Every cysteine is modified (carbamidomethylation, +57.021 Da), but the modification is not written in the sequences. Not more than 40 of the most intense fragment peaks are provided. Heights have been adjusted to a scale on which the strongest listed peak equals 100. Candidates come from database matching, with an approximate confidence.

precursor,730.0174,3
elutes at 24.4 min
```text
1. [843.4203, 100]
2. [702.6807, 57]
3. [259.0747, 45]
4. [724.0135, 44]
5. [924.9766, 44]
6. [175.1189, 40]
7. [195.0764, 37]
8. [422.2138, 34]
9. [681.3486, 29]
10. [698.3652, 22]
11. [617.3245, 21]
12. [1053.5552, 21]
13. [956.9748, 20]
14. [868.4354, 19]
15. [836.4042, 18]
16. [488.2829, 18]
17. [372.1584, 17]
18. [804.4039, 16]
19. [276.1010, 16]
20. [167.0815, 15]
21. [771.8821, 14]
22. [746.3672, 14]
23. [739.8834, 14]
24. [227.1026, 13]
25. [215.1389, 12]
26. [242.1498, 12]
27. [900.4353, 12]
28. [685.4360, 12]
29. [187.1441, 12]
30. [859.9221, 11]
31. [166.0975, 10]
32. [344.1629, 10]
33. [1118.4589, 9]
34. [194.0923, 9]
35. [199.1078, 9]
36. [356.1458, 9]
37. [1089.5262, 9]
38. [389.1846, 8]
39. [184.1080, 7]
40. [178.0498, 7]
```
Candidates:
1. QM(ox)LQEM(ox)GREPLPEELAER | very high
Calculated monoisotopic mass: 2187.0300 Da
Explained intensity: 72%
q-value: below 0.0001
Protein match: RNA polymerase sigma factor RpoD (rpoD, B6EM18)
Residues: 466-483
Organism: Aliivibrio salmonicida
Peak annotations:
175.1189	y1
199.1078	internal EP-CO
227.1026	internal EP
242.1498	internal LQ
259.0747	b2-NH3
276.1010	b2
356.1458	internal PEE
372.1584	b3-NH3
389.1846	b3
422.2138	y7++
488.2829	y4
617.3245	y5
698.3652	y12++
724.0135	precursor-H2O+++
739.8834	y13-CH4SO++
746.3672	y6
771.8821	y13++
804.4039	y14-CH4SO++
836.4042	y14++
843.4203	y7
868.4354	y15-CH4SO++
900.4353	y15++
924.9766	y16-CH4SO++
956.9748	y16++
1053.5552	y9
1118.4589	b9-NH3

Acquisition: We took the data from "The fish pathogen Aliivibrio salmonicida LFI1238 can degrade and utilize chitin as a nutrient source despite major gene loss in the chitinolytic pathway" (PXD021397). Species of origin: Aliivibrio salmonicida LFI1238. Experimental condition: strain: LFI1238; medium: minimal medium with 1% beta-chitin as sole carbon source; time: mid-exponential phase. The peptides come from proteins digested with trypsin. Mass spectrometer Q Exactive, fragmentation HCD.